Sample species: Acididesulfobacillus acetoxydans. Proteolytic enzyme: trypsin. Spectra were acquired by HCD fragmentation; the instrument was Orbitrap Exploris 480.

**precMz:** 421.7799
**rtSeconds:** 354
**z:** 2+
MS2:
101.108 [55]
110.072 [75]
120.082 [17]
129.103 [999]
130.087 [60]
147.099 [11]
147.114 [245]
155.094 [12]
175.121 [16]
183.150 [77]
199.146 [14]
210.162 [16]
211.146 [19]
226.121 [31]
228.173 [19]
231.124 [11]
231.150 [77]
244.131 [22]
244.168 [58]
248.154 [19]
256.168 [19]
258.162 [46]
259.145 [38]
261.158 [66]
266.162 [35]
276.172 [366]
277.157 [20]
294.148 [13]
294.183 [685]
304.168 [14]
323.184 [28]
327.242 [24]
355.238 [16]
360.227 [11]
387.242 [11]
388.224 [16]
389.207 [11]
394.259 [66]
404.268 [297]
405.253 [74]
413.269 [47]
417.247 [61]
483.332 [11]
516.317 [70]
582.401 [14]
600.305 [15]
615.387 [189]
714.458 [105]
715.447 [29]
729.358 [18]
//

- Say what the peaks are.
  147.114	y1
261.158	y2
360.227	y3
417.247	y4
516.317	y5
615.387	y6
714.458	y7
228.173	b2
327.242	b3
483.332	b5
582.401	b6
129.103	y1-H2O
130.087	y1-NH3
244.131	y2-NH3
210.162	b2-H2O
211.146	b2-NH3
101.108	a1
413.269	parent-NH3^2
256.168	VVG internal
355.238	VVVG internal

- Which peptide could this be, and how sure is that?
  * KVVVGVNK: high, 99%

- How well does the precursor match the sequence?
  Calculated m/z 421.7765 implies an error of +8.0 ppm.